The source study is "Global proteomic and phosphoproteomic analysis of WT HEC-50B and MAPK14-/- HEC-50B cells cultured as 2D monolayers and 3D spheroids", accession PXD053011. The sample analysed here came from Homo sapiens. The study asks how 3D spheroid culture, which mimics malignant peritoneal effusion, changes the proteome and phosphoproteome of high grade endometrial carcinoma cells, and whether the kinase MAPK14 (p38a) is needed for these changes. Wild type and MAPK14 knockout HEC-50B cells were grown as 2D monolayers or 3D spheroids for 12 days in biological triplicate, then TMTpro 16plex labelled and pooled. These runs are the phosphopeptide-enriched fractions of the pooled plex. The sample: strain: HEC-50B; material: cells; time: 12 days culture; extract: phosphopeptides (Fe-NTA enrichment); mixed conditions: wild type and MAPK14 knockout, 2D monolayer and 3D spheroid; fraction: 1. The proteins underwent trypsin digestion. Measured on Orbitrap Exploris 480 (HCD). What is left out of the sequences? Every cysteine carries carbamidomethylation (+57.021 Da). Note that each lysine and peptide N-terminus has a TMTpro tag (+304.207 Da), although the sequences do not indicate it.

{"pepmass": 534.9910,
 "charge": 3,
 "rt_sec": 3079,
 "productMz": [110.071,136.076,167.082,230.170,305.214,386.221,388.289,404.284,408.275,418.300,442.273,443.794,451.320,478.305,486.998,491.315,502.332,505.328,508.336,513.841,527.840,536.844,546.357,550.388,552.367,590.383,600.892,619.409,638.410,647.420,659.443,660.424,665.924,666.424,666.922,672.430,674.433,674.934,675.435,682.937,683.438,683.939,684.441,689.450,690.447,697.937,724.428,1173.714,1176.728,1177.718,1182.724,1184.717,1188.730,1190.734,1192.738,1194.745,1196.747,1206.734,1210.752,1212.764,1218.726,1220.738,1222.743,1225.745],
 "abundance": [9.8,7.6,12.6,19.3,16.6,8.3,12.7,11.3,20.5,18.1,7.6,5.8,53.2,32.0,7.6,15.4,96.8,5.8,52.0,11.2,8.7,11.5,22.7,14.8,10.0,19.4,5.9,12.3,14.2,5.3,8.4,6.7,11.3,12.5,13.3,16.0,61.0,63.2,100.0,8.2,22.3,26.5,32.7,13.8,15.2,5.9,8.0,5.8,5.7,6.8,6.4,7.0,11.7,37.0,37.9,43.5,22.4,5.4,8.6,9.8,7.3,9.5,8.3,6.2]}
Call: LQLRAS(ph)VK
Confidence: confident
Formula: C56[13C]14H126N15[15N]4O20P
Monoisotopic mass: 1601.9515 Da
Explained intensity: 27%
Precursor neutral mass: 1601.951 Da
Fragment ions: 502.332 precursor-H3PO4+++, 451.320 y_1, 478.305 b_6-H3PO4++, 546.357 b_2, 408.275 b_4++, 418.300 b_1, 305.214 cleaved tag, 690.447 y_4-H3PO4, 550.388 y_2, 619.409 y_3-H3PO4, 527.840 b_7-H3PO4++, 659.443 b_3, 443.794 b_5++